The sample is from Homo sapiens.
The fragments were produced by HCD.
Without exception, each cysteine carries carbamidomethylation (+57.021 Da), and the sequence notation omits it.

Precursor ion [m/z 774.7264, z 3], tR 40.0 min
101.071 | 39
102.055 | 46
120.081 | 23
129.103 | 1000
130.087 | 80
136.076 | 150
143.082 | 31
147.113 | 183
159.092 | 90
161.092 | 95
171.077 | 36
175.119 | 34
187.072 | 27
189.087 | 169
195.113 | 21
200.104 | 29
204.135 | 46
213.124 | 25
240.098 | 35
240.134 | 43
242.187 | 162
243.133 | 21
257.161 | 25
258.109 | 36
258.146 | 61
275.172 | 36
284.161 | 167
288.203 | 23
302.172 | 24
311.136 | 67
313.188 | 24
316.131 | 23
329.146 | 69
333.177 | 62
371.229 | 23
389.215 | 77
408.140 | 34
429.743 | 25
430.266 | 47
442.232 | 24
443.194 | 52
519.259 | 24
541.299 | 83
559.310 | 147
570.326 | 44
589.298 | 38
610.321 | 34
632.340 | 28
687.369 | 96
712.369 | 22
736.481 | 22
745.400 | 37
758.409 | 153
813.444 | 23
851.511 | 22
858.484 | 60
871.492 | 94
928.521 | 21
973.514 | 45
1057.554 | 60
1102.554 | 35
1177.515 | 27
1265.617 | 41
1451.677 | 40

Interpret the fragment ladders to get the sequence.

The uncharged mass of the precursor at m/z 774.7264 (3+) is 2321.157 Da.

We read the y series from the C-terminus, starting from water plus a proton (19.018):
y1 147.113: +128.095 = K
y2 275.172: +128.059 = Q
y3 389.215: +114.043 = N
y5 589.298: +200.083 = maybe A + E; order not shown
y6 745.400: +156.102 = R
y7 858.484: +113.084 = L/I
y8 973.514: +115.030 = D
y9 1102.554: +129.040 = E
y10 1265.617: +163.063 = Y
y 1451.677: +186.060 = maybe W, or A + D, or E + G; order not shown
Spacing between the final y ion and MH+: 870.49 = an open gap

Take a proton (1.007) as the start and read the b series from the N-terminus:
b2 189.087: +188.080 = maybe G + M, or S + T; order not shown
b3 302.172: +113.085 = L/I
b4 430.266: +128.094 = K
b5 559.310: +129.044 = E
b6 687.369: +128.059 = Q
b7 758.409: +71.040 = A
b8 871.492: +113.083 = L/I
b9 928.521: +57.029 = G
b10 1057.554: +129.033 = E

Reading, N- to C-terminus: <gap 188.080>LKEQALGEYEDLR<gap 200.083>NQK (unresolved stretches are given as masses). Read L as L or I.

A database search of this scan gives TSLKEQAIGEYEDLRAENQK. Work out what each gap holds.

The gap of 188.080 is TS, calculated 188.080.
The gap of 200.083 is AE, calculated 200.080.
Whole peptide: calculated 2321.150 Da, measured 2321.157.

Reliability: confident
Fragment matches:
  129.103 y1-H2O
  147.113 y1
  189.087 b2
  284.161 b3-H2O
  242.187 internal-LK
  758.409 b7
  136.076 imm. Y
  559.310 b5
  687.369 b6
  161.092 a2
  871.492 b8
  541.299 b5-H2O
  130.087 y1-NH3
  389.215 y3
  329.146 internal-EQA
  311.136 internal-EQA-H2O
  258.146 y2-NH3
  1057.554 b10
  858.484 y7
  430.266 b4
  102.055 imm. E
  973.514 y8
  1265.617 y10
  1451.677 y12
  101.071 imm. Q
  589.298 y5
  745.400 y6
  275.172 y2
  258.109 internal-EQ
  171.077 b2-H2O
  240.098 internal-EQ-H2O
  1102.554 y9
  408.140 internal-YED
  200.104 internal-QA
  187.072 internal-GE
  429.743 y7++
  257.161 y2-H2O
  302.172 b3
  442.232 internal-EQAI
  313.188 internal-QAI
  371.229 internal-LKE
  928.521 b9
  195.113 y3++